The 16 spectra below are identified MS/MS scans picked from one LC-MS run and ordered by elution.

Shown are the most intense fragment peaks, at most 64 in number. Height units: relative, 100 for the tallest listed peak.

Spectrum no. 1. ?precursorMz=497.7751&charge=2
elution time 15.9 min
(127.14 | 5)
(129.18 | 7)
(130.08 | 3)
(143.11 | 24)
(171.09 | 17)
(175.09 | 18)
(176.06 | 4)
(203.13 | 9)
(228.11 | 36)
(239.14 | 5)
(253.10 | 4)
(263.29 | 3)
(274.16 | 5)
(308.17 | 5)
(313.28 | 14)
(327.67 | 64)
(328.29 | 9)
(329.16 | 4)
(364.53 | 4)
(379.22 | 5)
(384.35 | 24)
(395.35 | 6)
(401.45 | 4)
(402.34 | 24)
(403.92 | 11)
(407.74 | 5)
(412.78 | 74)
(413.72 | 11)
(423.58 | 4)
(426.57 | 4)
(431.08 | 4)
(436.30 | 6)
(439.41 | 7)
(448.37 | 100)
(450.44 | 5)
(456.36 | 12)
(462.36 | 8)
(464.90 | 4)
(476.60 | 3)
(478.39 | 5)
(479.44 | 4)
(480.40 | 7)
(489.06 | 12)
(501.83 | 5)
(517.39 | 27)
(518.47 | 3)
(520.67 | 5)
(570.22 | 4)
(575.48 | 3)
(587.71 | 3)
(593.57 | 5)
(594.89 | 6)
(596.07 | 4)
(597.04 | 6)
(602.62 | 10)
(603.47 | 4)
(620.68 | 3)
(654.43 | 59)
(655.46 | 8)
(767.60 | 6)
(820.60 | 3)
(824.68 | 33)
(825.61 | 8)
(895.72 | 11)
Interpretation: VAGLHDQVR
Estimated confidence: almost certain, 99%
Close rivals: none close
Fragment ions:
175.09 y1
274.16 y2
402.34 y3
517.39 y4
654.43 y5
327.67 y5++
767.60 y6
824.68 y7
412.78 y7++
895.72 y8
448.37 y8++
171.09 b2
228.11 b3
478.39 b5
593.57 b6
820.60 b8
403.92 y7-H2O++
575.48 b6-H2O
143.11 a2
313.28 a4
384.35 y3-H2O or y6++
489.06 precursor-H2O++
518.47 y4 13C
655.46 y5 13C
825.61 y7 13C

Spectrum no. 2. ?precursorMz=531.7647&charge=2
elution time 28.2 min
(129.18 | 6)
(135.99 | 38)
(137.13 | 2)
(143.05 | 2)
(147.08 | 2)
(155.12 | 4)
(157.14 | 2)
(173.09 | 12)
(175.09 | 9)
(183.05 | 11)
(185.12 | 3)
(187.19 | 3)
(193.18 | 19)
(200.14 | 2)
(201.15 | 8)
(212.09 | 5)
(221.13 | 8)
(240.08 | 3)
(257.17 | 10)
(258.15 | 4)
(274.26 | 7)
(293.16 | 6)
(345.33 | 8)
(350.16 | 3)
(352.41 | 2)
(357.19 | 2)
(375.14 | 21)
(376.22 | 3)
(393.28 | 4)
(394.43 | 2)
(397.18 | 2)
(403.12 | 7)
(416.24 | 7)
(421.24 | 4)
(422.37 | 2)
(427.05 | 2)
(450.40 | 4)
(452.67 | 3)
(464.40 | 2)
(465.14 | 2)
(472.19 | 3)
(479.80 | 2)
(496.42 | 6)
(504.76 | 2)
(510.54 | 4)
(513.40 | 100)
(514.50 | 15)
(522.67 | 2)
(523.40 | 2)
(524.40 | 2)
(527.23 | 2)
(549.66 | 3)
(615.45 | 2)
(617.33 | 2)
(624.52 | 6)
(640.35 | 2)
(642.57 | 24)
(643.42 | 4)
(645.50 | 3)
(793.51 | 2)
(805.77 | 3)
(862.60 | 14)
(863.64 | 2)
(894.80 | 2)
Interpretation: EAGYEPAAVR
Estimated confidence: almost certain, 99%
Close rivals: none close
Fragment ions:
175.09 y1
274.26 y2
345.33 y3
416.24 y4
513.40 y5
642.57 y6
862.60 y8
201.15 b2
421.24 b4
157.14 y1-H2O
496.42 y5-NH3
183.05 b2-H2O
240.08 b3-H2O
173.09 a2
393.28 a4
257.17 y5++ or y2-NH3
135.99 Imm-Y
514.50 y5 13C
643.42 y6 13C
863.64 y8 13C

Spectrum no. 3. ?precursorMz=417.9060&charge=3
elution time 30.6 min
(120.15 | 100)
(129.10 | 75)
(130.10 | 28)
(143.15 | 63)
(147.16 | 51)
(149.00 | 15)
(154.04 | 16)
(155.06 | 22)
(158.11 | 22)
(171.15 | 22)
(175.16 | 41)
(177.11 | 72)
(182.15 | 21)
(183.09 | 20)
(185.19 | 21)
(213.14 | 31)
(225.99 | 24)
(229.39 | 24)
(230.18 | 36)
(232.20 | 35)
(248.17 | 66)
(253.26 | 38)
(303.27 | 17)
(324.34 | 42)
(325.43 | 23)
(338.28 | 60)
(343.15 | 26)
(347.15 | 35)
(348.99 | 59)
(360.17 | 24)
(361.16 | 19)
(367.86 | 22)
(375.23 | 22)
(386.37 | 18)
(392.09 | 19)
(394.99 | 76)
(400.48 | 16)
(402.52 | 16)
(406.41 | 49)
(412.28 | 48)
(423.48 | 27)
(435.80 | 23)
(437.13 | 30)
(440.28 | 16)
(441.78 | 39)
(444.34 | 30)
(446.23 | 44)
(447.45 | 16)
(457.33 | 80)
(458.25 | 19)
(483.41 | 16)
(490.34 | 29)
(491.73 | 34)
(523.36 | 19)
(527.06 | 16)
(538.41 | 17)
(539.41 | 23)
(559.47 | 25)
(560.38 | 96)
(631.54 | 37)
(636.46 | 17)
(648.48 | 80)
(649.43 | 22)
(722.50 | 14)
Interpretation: QAAVADHLVVTK
Estimated confidence: almost certain, 99%
Close rivals: none close
Fragment ions:
147.16 y1
248.17 y2
446.23 y4
559.47 y5
348.99 y6++
406.41 y7++
441.78 y8++
491.73 y9++
527.06 y10++
129.10 y1-H2O
182.15 b2-H2O
347.15 y3 or b7++
412.28 precursor-H2O+++

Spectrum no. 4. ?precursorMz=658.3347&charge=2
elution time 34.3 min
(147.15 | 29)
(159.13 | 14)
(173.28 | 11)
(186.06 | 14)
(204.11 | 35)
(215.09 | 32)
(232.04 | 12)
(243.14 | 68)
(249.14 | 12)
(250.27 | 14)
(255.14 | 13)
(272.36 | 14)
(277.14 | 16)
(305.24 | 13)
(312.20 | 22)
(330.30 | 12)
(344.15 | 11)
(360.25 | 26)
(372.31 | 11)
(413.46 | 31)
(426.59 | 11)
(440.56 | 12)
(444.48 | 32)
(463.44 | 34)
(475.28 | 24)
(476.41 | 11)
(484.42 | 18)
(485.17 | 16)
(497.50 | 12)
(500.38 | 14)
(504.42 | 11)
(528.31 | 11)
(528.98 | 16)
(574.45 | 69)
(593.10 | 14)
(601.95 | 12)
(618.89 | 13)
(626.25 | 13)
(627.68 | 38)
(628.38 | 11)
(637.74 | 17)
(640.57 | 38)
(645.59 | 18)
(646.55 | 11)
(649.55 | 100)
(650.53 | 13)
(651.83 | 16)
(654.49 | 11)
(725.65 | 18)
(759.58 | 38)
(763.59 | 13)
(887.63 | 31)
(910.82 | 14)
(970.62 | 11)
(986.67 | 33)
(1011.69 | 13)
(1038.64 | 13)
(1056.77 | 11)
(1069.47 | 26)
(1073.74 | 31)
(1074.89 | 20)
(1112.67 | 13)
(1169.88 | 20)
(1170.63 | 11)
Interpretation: IESVQNAVDQGR
Estimated confidence: almost certain, 99%
Close rivals: none close
Fragment ions:
360.25 y3
475.28 y4
574.45 y5
645.59 y6
759.58 y7
887.63 y8
444.48 y8++
986.67 y9
1073.74 y10
601.95 y11++
243.14 b2
330.30 b3
312.20 b3-H2O
654.49 b6-NH3
215.09 a2
649.55 precursor-H2O++
1074.89 y10 13C

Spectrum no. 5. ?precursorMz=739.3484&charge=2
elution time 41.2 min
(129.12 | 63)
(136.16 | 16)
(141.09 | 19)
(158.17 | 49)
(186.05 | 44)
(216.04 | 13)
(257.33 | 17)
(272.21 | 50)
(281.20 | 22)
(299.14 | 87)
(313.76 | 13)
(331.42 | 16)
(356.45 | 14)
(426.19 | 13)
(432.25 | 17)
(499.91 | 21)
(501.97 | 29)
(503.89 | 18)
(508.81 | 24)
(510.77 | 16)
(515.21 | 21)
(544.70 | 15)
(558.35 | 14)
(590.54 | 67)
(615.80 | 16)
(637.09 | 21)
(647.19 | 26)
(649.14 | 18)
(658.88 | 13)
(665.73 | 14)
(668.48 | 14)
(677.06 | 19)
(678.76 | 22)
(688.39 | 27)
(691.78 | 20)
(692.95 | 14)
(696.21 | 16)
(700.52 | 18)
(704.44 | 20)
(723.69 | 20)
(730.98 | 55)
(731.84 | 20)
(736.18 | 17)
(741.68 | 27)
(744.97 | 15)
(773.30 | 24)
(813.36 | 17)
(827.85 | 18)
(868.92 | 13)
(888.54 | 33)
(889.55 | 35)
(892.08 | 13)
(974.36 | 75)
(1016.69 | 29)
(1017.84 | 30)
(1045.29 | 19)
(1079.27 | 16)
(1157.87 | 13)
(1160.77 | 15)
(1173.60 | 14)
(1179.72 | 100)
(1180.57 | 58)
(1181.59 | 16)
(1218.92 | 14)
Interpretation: NAIYKDAGYC(cam)FR
Estimated confidence: highly likely, 90%
Close rivals: none close
Fragment ions:
773.30 y6
888.54 y7
1016.69 y8
1179.72 y9
647.19 y10++
186.05 b2
299.14 b3
590.54 b5
281.20 b3-H2O
688.39 b6-NH3
158.17 a2
136.16 Imm-Y
1180.57 y9 13C

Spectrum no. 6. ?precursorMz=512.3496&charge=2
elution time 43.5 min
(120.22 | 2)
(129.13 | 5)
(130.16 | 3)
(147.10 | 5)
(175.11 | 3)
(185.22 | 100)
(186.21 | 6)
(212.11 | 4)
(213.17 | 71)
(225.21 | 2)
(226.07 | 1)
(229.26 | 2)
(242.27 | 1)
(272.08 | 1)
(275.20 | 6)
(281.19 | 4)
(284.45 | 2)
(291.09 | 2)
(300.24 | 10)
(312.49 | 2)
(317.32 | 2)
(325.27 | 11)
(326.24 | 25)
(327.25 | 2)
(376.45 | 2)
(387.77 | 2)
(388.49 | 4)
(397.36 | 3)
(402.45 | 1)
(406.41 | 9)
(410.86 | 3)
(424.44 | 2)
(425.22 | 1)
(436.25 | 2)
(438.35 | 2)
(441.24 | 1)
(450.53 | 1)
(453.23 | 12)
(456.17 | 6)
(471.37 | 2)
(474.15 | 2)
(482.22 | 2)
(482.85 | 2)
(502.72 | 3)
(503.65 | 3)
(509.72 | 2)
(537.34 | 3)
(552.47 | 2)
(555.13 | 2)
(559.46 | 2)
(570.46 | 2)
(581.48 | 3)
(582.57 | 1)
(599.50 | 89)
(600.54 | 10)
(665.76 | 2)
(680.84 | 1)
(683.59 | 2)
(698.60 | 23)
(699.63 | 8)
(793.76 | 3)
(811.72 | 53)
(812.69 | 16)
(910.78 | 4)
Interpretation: LVIVPNLKK
Estimated confidence: almost certain, 99%
Close rivals: none close
Fragment ions:
147.10 y1
275.20 y2
388.49 y3
599.50 y5
300.24 y5++
698.60 y6
811.72 y7
406.41 y7++
910.78 y8
456.17 y8++
213.17 b2
326.24 b3
129.13 y1-H2O
581.48 y5-H2O
185.22 a2
600.54 y5 13C
699.63 y6 13C
812.69 y7 13C

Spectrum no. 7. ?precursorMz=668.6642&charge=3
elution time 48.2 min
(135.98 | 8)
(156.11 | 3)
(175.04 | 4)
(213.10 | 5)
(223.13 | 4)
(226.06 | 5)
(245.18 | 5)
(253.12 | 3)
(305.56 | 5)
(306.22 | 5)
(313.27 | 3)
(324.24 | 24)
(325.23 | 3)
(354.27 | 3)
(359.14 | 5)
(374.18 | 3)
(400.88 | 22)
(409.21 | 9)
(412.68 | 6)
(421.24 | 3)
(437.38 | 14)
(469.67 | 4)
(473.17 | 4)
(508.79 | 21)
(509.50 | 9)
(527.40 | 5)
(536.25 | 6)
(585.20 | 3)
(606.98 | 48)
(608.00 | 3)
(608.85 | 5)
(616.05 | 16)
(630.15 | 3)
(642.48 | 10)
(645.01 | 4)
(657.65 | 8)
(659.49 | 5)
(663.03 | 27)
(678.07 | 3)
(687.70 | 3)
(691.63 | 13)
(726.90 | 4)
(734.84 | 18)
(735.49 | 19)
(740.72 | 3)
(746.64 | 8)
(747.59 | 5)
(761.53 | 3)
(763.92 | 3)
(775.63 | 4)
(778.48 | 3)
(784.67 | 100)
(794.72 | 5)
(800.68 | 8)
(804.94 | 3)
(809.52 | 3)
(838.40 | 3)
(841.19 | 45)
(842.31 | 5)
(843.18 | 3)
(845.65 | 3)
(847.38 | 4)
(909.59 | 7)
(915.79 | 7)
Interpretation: ADHIVSSYDTDLENLRR
Estimated confidence: almost certain, 99%
Close rivals: none close
Fragment ions:
800.68 y6
400.88 y6++
508.79 y8++
691.63 y11++
734.84 y12++
784.67 y13++
841.19 y14++
909.59 y15++
606.98 y15+++
324.24 b3
659.49 b12++
306.22 b3-H2O
409.21 a4
437.38 b4 or b8++
663.03 precursor-H2O+++

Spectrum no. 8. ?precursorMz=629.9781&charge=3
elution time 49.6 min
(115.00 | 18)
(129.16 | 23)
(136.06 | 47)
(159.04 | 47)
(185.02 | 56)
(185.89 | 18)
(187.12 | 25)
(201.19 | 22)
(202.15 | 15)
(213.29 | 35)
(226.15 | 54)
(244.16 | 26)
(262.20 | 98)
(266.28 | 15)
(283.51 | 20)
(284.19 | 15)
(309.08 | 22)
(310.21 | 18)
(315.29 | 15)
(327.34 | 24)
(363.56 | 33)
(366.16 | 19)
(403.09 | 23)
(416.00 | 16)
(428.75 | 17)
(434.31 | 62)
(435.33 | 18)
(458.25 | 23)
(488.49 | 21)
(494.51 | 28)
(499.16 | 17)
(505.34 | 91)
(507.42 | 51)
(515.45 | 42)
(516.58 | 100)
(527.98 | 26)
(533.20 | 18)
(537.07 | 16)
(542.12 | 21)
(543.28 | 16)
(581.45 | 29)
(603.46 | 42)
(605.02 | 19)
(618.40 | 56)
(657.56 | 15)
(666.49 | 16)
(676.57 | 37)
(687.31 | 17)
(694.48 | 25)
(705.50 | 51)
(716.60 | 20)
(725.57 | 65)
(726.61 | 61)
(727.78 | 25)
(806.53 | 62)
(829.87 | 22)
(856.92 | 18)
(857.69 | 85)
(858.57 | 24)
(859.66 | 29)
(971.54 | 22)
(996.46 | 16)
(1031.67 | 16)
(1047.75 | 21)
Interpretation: EAGAAGVAVMGGVMRGSDPR
Estimated confidence: highly likely, 90%
Close rivals: none close
Fragment ions:
266.28 y5++
687.31 y6
1031.67 y10
516.58 y10++
716.60 y14++
201.19 b2
971.54 b12
857.69 b19++

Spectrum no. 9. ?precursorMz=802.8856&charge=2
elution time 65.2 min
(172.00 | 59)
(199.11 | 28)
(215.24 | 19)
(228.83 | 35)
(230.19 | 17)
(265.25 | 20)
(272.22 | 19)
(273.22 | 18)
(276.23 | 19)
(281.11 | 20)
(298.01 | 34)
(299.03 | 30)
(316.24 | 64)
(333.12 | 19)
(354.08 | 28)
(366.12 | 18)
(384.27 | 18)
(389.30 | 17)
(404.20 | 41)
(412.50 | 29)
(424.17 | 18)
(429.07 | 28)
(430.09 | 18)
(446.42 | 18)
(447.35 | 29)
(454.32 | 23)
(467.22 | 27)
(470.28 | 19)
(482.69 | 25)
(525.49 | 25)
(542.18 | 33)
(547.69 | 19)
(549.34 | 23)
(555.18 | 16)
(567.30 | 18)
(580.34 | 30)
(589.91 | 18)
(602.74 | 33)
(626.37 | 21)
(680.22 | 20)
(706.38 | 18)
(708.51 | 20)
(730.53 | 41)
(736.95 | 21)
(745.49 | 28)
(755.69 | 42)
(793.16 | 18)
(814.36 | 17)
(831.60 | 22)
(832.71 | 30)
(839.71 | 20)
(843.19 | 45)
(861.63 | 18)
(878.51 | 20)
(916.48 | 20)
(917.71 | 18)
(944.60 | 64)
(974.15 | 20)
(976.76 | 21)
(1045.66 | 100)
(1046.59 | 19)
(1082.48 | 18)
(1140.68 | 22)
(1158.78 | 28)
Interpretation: NGGSMLTLTYYGAEK
Estimated confidence: almost certain, 99%
Close rivals: none close
Fragment ions:
276.23 y2
404.20 y4
567.30 y5
730.53 y6
831.60 y7
944.60 y8
1045.66 y9
1158.78 y10
172.00 b2
316.24 b4
447.35 b5
549.34 y5-H2O
1140.68 y10-H2O
1046.59 y9 13C

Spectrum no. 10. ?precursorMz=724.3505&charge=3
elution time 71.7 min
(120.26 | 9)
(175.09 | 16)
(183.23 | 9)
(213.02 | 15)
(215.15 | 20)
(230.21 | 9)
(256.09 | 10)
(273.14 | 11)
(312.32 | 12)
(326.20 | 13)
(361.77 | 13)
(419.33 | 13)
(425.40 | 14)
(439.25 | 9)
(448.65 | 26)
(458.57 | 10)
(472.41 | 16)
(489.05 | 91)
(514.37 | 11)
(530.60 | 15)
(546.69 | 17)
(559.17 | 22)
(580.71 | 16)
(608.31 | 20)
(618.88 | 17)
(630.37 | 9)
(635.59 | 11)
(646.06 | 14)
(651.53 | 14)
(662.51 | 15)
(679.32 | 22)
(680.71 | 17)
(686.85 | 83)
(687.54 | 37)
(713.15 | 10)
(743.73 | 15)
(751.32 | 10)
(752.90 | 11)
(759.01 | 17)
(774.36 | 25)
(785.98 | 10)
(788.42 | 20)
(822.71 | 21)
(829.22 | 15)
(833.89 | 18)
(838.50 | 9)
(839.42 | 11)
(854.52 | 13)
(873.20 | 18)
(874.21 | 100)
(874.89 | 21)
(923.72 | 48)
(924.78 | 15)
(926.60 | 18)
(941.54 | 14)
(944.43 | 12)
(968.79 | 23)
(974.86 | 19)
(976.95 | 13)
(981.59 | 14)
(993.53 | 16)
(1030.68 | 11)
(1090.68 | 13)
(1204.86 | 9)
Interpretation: LPDVGDSDPLADPFSEAGGRR
Estimated confidence: highly likely, 90%
Close rivals: none close
Fragment ions:
175.09 y1
489.05 y9++
546.69 y10++
458.57 y13+++
874.21 y17++
923.72 y18++
326.20 b3
425.40 b4
183.23 a2
686.85 y13++ or y20+++
120.26 Imm-F

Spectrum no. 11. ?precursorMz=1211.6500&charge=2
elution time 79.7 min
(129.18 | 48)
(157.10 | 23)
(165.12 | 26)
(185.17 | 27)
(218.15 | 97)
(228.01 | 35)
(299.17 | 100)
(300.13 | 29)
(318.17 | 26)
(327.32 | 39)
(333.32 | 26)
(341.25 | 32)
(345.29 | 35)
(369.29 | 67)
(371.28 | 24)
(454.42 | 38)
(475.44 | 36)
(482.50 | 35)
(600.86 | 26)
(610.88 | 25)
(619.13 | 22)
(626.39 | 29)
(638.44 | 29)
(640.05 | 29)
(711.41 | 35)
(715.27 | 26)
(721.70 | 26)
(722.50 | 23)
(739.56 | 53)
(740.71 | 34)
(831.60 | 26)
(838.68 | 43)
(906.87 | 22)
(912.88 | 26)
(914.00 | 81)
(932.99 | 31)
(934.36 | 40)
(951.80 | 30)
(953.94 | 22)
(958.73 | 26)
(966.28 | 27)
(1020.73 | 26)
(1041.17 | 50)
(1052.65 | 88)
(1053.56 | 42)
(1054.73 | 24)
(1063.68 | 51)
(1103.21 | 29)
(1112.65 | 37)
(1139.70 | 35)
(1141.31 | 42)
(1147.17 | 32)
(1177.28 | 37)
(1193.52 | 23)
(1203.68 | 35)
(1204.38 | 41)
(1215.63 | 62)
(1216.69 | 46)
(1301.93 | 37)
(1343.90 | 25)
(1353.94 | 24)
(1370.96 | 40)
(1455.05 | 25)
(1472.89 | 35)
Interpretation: ALIALQELVQKYPTSEYAADAK
Estimated confidence: almost certain, 99%
Close rivals: none close
Fragment ions:
218.15 y2
333.32 y3
475.44 y5
638.44 y6
1052.65 y10
1215.63 y11
1343.90 y12
185.17 b2
369.29 b4
482.50 b5
739.56 b7
951.80 b9
1370.96 b12
1103.21 b20++
129.18 y1-H2O
1353.94 b12-NH3
157.10 a2
454.42 a5
1053.56 y10 13C
1216.69 y11 13C

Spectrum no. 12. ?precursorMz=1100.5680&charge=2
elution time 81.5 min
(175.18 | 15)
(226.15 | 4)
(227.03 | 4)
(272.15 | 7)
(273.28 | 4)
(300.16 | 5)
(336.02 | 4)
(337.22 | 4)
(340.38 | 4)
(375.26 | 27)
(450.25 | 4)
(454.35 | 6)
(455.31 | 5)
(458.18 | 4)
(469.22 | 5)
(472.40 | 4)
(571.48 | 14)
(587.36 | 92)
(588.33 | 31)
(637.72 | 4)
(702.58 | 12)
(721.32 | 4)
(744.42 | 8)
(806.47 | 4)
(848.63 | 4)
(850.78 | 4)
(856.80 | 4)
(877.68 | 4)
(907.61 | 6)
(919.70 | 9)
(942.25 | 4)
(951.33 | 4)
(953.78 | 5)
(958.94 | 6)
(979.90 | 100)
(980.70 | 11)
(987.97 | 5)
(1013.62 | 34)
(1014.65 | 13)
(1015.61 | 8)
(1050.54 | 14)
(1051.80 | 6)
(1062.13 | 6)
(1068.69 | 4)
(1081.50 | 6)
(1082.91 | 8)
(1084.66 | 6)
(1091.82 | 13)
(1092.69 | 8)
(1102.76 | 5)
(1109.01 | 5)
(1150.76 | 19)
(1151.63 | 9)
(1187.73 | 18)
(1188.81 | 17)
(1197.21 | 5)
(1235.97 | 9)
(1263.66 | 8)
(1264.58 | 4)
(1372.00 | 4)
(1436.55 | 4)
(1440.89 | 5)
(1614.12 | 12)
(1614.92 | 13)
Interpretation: IEPGALDQLLHPTIDPDAER
Estimated confidence: highly likely, 90%
Close rivals: none close
Fragment ions:
175.18 y1
375.26 y3
587.36 y5
702.58 y6
1013.62 y9
1150.76 y10
1263.66 y11
979.90 y18++
340.38 b3
1050.54 b10
1187.73 b11
1614.12 b15
472.40 y4-H2O
450.25 b5-H2O
806.47 b8-H2O
919.70 b9-H2O
1091.82 precursor-H2O++
588.33 y5 13C
1014.65 y9 13C
1151.63 y10 13C
1188.81 b11 13C
1264.58 y11 13C

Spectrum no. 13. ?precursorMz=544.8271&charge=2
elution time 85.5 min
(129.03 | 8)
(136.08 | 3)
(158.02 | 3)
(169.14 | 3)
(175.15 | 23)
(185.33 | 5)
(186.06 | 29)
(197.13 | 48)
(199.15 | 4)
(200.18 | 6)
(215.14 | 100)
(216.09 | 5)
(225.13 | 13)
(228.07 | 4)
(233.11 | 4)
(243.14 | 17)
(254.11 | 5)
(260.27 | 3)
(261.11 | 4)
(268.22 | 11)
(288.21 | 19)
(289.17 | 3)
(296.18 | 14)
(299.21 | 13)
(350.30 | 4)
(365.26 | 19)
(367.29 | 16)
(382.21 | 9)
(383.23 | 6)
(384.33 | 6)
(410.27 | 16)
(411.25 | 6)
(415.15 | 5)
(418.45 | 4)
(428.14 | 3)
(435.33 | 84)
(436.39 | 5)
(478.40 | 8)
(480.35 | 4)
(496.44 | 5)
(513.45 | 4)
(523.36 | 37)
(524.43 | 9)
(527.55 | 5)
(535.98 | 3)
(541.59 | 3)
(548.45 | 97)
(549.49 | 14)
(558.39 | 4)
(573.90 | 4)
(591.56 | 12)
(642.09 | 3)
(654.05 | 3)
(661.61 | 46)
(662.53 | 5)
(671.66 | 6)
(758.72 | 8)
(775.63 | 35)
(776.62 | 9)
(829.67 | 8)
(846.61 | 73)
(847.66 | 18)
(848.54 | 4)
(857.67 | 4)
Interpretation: EIANLLFLR
Estimated confidence: almost certain, 99%
Close rivals: none close
Fragment ions:
175.15 y1
288.21 y2
435.33 y3
548.45 y4
661.61 y5
775.63 y6
846.61 y7
480.35 y8++
243.14 b2
225.13 b2-H2O
296.18 b3-H2O
410.27 b4-H2O
523.36 b5-H2O
215.14 a2
535.98 precursor-H2O++
436.39 y3 13C
524.43 b5-H2O 13C
549.49 y4 13C
662.53 y5 13C
776.62 y6 13C
847.66 y7 13C

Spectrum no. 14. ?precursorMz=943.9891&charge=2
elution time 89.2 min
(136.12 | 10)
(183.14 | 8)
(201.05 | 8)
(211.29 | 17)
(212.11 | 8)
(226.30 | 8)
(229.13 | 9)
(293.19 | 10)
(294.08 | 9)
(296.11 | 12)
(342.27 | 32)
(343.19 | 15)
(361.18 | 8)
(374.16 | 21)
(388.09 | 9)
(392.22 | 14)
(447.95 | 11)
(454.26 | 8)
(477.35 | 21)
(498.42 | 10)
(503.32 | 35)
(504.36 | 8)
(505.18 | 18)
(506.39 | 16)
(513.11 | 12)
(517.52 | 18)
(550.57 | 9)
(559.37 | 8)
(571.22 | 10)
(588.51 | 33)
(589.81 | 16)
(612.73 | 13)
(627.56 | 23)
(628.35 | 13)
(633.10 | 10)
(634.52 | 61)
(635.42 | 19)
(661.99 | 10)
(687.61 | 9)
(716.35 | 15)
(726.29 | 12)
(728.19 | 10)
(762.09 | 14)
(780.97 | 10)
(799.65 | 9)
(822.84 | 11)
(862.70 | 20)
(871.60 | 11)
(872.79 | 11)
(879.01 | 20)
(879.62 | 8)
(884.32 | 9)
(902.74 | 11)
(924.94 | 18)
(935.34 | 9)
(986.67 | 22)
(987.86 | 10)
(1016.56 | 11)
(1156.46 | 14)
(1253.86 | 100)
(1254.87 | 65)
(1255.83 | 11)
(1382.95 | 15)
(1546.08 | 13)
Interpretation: MPIYEPGLDALVAENVR
Estimated confidence: almost certain, 99%
Close rivals: none close
Fragment ions:
517.52 y4
588.51 y5
687.61 y6
871.60 y8
986.67 y9
550.57 y10++
1253.86 y12
627.56 y12++
1382.95 y13
1546.08 y14
229.13 b2
342.27 b3
505.18 b4
634.52 b5
1016.56 b9
211.29 b2-H2O
201.05 a2
477.35 a4
935.34 precursor-H2O++
136.12 Imm-Y
635.42 b5 13C
987.86 y9 13C
1254.87 y12 13C

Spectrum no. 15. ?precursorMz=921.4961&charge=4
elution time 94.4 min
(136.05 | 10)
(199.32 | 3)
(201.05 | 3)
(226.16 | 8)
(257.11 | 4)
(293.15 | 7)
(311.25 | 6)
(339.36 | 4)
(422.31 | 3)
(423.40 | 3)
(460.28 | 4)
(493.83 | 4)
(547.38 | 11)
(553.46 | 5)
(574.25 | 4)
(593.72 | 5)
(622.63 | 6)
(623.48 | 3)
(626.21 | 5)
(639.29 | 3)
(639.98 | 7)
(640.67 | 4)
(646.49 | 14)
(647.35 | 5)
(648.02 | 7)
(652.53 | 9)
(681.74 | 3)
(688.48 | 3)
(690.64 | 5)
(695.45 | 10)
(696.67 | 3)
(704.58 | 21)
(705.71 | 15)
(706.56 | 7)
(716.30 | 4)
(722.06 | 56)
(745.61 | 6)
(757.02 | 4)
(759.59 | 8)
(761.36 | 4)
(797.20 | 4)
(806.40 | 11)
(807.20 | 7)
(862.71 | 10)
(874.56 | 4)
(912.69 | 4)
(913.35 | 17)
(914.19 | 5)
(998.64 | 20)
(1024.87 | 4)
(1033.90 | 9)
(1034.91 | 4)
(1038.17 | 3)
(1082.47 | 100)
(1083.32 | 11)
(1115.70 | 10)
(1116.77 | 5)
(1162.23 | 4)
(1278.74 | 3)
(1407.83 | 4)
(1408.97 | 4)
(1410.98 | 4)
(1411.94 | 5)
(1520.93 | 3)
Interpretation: LSLGYSHDIEYEIPAGITIVTPKPTEIVVSGIDR
Estimated confidence: highly likely, 90%
Close rivals: none close
Fragment ions:
460.28 y4
547.38 y5
646.49 y6
745.61 y7
1410.98 y13
806.40 y15++
862.71 y16++
913.35 y17++
1033.90 y20++
1082.47 y21++
722.06 y21+++
759.59 y22+++
201.05 b2
493.83 b9++
1115.70 b10
1278.74 b11
639.98 b11++
1407.83 b12
704.58 b12++
1520.93 b13
695.45 b12-H2O++
136.05 Imm-Y
647.35 y6 13C
1116.77 b10 13C
1408.97 b12 13C

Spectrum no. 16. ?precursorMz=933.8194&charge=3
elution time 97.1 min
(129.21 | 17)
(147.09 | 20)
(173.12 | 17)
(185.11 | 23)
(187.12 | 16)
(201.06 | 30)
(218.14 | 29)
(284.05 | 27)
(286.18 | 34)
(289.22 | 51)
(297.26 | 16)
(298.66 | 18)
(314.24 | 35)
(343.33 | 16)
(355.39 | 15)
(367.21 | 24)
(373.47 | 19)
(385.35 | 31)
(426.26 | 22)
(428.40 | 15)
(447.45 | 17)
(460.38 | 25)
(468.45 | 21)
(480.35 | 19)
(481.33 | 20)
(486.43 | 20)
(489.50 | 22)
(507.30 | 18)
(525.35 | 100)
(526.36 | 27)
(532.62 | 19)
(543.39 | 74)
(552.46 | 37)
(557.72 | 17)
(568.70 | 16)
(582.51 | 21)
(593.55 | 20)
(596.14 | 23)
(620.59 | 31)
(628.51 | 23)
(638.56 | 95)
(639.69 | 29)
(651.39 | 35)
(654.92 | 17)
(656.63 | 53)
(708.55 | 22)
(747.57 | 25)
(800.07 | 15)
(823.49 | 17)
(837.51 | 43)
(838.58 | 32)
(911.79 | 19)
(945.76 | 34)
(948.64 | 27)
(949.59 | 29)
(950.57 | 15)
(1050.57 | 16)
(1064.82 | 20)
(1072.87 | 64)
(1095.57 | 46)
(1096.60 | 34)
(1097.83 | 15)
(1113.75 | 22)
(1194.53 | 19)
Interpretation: TVIATGLPASPGAAVGEIVFNSEEAEAAK
Estimated confidence: almost certain, 99%
Close rivals: none close
Fragment ions:
147.09 y1
218.14 y2
289.22 y3
489.50 y5
948.64 y9
1095.57 y10
1194.53 y11
1072.87 y22++
314.24 b3
385.35 b4
486.43 b5
543.39 b6
656.63 b7
129.21 y1-H2O
367.21 b4-H2O
468.45 b5-H2O
525.35 b6-H2O
173.12 a2
286.18 a3
628.51 a7
747.57 y7 or y14++
526.36 b6-H2O 13C
1096.60 y10 13C

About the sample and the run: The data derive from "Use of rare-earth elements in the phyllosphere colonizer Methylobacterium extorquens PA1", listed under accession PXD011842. Source species: Methylorubrum extorquens PA1. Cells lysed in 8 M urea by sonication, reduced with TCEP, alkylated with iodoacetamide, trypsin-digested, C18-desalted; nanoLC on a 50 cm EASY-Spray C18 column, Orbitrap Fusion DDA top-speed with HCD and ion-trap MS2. The sample: strain: PA1; material: bacterial cells. Digestion enzyme: trypsin. The mass spectrometer used was Orbitrap Fusion, with HCD as the fragmentation method. Fragment m/z values are accurate only to about 0.5.